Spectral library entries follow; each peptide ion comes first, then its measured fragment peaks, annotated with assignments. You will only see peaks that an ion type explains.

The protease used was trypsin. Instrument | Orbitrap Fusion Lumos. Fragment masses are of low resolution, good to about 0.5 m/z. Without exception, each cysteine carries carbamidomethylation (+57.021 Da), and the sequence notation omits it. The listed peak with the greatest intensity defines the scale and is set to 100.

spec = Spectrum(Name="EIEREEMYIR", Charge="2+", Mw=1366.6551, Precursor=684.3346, peak_list={675.34: (100, "precursor-H2O++"), 175.05: (74, "y1"), 215.20: (61, "a2"), 619.91: (44, "y9++"), 498.81: (41, "y7++"), 243.13: (38, "b2"), 840.32: (38, "y6"), 786.30: (38, "b6"), 582.26: (34, "y4"), 136.06: (28, "immonium Y"), 917.36: (21, "b7"), 711.31: (19, "y5"), 563.32: (15, "y8++"), 639.19: (10, "b5-H2O"), 288.19: (9, "y2"), 528.21: (9, "b4"), 768.29: (8, "b6-H2O")})
Assignment confidence: 99%

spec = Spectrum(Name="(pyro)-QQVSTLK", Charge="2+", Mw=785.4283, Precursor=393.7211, peak_list={129.14: (100, "y1-H2O"), 147.14: (92, "y1"), 240.14: (74, "b2"), 448.24: (59, "y4"), 509.23: (58, "b5-H2O"), 260.19: (33, "y2"), 339.16: (27, "b3"), 361.27: (26, "y3"), 212.16: (26, "a2"), 527.20: (20, "b5"), 408.21: (19, "b4-H2O"), 547.25: (19, "y5"), 426.16: (14, "b4"), 658.34: (11, "y6-NH3"), 622.34: (11, "b6-H2O")})
Assignment confidence: 99%

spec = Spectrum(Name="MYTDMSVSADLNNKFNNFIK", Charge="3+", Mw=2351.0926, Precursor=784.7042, peak_list={267.11: (100, "a2"), 136.14: (26, "immonium Y"), 104.10: (24, "immonium M"), 295.13: (17, "b2"), 763.29: (17, "y13++"), 147.05: (11, "y1"), 856.33: (11, "y15++"), 120.09: (10, "immonium F"), 260.16: (10, "y2"), 635.39: (10, "y5"), 812.75: (9, "y14++"), 782.41: (9, "y6"), 407.23: (6, "y3"), 636.34: (5, "y5 M+1"), 626.55: (5, "y10++"), 396.08: (5, "b3"), 521.25: (4, "y4")})
Assignment confidence: 99%

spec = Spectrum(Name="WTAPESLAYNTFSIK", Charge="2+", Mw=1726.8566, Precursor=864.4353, peak_list={270.15: (100, "b2-H2O"), 136.10: (54, "immonium Y"), 341.09: (53, "b3-H2O"), 872.33: (42, "y7"), 709.38: (38, "y6"), 347.19: (37, "y3"), 120.10: (36, "immonium F"), 288.15: (36, "b2"), 494.29: (29, "y4"), 595.37: (29, "y5"), 147.12: (26, "y1"), 943.44: (24, "y8"), 242.16: (20, "y2-H2O")})
Assignment confidence: 99%